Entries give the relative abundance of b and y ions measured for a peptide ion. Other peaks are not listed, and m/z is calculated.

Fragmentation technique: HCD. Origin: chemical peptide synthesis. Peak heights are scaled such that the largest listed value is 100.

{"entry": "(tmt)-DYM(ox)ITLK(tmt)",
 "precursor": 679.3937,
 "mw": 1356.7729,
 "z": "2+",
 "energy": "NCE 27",
 "ions": [[345.197,100,"b1"],[590.407,49,"y3"],[376.276,48,"y1"],[1013.590,33,"y6"],[508.260,26,"b2"],[703.492,25,"y4"],[489.360,23,"y2"],[655.296,23,"b3"],[768.380,14,"b4"],[982.512,12,"b6"],[850.527,9,"y5"],[869.428,8,"b5"]]}

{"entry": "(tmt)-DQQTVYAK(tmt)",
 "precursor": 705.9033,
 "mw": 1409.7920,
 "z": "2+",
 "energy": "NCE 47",
 "ions": [[345.197,100,"b1"],[601.314,58,"b3"],[376.276,53,"y1"],[702.362,51,"b4"],[473.256,50,"b2"],[447.313,41,"y2"],[610.376,33,"y3"],[801.430,27,"b5"],[964.494,8,"b6"],[709.445,7,"y4"]]}

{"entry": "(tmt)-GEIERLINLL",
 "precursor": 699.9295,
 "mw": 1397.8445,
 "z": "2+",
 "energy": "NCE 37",
 "ions": [[577.840,100,"b8^2"],[407.735,67,"b5^2"],[529.318,65,"b3"],[634.382,44,"b9^2"],[416.234,42,"b2"],[658.361,37,"b4"],[741.498,26,"y6"],[983.625,23,"y8"],[245.186,21,"y2"],[520.819,21,"b7^2"],[287.192,19,"b1"],[464.277,19,"b6^2"],[870.541,9,"y7"],[1112.667,9,"y9"],[1154.673,9,"b8"],[359.229,7,"y3"],[1040.630,7,"b7"],[132.102,5,"y1"],[814.462,5,"b5"],[927.546,2,"b6"]]}

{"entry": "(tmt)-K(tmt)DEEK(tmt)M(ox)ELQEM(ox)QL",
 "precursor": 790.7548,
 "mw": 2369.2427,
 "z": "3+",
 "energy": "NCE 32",
 "ions": [[351.731,100,"b2^2"],[982.534,98,"b10^2"],[918.013,76,"b9^2"],[853.984,62,"b8^2"],[797.442,60,"b7^2"],[260.160,44,"y2"],[1056.052,40,"b11^2"],[407.196,36,"y3"],[659.403,31,"b5^2"],[480.774,27,"b4^2"],[416.252,24,"b3^2"],[702.455,22,"b2"],[732.920,20,"b6^2"],[294.218,11,"b1^2"],[960.540,11,"b4"],[132.102,9,"y1"],[536.238,9,"y4"],[587.428,9,"b1"],[664.297,7,"y5"],[831.498,7,"b3"]]}

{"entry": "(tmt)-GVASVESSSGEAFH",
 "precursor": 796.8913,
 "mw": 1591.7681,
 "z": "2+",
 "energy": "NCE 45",
 "ions": [[156.077,100,"y1"],[544.329,45,"b4"],[386.260,22,"b2"],[457.297,22,"b3"],[643.398,22,"b5"],[772.440,20,"b6"],[287.192,19,"b1"],[303.145,10,"y2"],[859.472,6,"b7"],[374.182,2,"y3"],[946.504,2,"b8"],[1033.536,2,"b9"],[1090.558,2,"b10"],[1219.600,1,"b11"]]}